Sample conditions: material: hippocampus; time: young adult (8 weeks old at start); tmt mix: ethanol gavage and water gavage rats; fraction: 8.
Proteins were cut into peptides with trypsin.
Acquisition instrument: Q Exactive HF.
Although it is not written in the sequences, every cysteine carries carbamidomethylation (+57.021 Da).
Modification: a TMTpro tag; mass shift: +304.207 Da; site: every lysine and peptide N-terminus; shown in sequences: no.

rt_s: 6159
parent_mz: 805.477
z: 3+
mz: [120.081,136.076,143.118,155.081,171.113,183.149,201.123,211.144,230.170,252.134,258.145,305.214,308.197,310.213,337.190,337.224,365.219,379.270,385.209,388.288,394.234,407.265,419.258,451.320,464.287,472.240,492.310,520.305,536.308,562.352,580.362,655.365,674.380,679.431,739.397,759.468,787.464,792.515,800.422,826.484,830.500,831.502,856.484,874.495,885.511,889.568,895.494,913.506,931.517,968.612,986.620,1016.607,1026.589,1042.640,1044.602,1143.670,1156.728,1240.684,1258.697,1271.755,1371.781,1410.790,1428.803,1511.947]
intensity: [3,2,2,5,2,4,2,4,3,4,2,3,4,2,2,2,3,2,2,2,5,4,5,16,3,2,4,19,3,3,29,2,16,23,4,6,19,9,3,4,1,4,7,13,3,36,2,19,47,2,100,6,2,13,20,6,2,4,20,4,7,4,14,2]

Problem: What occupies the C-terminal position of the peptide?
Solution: K (lysine).

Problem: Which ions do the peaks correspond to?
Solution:
mz,ion
143.12,int. GL-CO
155.08,int. PG
171.11,int. GL
183.15,int. PL-CO
201.12,int. LS
211.14,int. PL
252.13,int. GPP
258.15,int. GLS
305.21,intact tag
308.20,int. PPL
310.21,int. PLV
365.22,int. LGPP
385.21,int. GLVD
407.27,int. PPLV
419.26,b1
451.32,y1
492.31,a2
520.31,b2
536.31,int. PPLVE
562.35,y2-H2O
580.36,y2
674.38,b4
679.43,y3
759.47,a5
787.46,b5
792.52,y4
856.48,b6-H2O
874.50,b6
889.57,y5
913.51,b7-H2O
931.52,b7
968.61,y6-H2O
986.62,y6
1016.61,a8
1026.59,b8-H2O
1044.60,b8
1143.67,b9
1156.73,y8
1240.68,b10-H2O
1258.70,b10
1271.76,y9
1371.78,b11
1410.79,b12-H2O
1428.80,b12

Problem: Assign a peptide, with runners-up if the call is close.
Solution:
- NTPGLSGLVDLGPPLVEK, 0.99

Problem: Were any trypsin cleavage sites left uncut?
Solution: None present.

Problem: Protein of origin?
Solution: Enhancer trap locus 4 (Etl4, A0A8I6GEH8), residues 578 to 595; it is shared, with other genes numbering 1.

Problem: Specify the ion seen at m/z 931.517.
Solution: Peak at m/z 931.517, assigned b7: the first 7 residues (NTPGLSG), charge 1+.

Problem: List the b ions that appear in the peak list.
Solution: b1, b2, b4, b5, b6, b7, b8, b9, b10, b11 and b12.